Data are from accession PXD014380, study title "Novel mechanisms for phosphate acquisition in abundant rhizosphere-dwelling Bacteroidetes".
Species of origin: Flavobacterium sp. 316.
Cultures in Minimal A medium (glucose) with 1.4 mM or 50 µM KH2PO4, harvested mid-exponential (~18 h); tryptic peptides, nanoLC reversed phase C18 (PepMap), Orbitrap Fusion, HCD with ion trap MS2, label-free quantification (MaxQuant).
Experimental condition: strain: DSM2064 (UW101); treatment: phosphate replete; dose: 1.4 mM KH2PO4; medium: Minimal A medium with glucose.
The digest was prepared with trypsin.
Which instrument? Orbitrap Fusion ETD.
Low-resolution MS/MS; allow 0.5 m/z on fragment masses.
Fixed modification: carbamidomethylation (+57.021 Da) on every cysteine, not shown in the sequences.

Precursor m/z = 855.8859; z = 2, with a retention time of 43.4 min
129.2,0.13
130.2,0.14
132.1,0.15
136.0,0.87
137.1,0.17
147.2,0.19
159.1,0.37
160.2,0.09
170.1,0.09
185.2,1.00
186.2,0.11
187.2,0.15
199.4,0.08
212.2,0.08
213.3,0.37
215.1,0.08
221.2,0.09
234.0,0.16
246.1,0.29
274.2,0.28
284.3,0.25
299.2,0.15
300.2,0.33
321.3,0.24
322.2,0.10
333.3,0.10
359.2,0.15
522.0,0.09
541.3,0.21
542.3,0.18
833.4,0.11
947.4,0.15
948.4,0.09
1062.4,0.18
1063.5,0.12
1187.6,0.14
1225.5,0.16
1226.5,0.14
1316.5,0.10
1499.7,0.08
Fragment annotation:
y1 +K	147.2
y2 +S	234.0
y3 +S	321.3
y5 +GY	541.3
y7 +EY	833.4
y8 +N	947.4
y9 +D	1062.4
y10 +Y	1225.5
b2 +LV	213.3
b3 +S	300.2
y1-H2O	129.2
y1-NH3	130.2
a2	185.2
Imm-Y	136.0
Imm-W	159.1
y8 iso1	948.4
y9 iso1	1063.5
y10 iso1	1226.5
Candidate sequences:
  LVSWYDNEYGYSSK: 0.85
  IVSWYDNEYGYSSK: 0.10
The I/L forms fit the peaks equally well.
Modifications: none
Precursor error: -0.0 ppm
Explained intensity: 62%
Order not shown by the fragments: L1-V2, E8-Y9, G10-Y11